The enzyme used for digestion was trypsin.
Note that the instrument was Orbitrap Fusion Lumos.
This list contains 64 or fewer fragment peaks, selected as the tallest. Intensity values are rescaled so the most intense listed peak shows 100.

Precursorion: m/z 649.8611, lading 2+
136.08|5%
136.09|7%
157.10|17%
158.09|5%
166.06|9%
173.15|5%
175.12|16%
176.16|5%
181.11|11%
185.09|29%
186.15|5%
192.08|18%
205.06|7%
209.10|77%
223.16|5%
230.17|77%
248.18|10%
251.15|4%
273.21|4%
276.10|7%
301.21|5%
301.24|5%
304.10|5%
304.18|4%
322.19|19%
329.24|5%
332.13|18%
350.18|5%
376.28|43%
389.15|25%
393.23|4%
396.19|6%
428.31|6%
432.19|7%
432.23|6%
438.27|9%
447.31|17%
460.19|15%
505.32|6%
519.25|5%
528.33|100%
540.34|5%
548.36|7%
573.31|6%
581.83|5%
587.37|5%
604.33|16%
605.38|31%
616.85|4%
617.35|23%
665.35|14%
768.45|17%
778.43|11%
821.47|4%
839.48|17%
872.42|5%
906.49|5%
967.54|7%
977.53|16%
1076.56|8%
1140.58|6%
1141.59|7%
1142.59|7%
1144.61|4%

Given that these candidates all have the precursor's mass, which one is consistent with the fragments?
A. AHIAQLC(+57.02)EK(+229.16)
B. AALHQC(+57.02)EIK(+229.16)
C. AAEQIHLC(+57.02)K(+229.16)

Candidate A, AHIAQLC(+57.02)EK(+229.16). Matched b and y ions: 9 for A, 4 for B and 1 for C.

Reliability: very high, 99%
Peaks accounted for:
181.11 → a2
209.10 → b2
230.17 → tag ion
304.18 → b3-18
322.19 → b3
376.28 → y1
393.23 → b4
505.32 → y2
665.35 → y3
778.43 → y4
906.49 → y5
977.53 → y6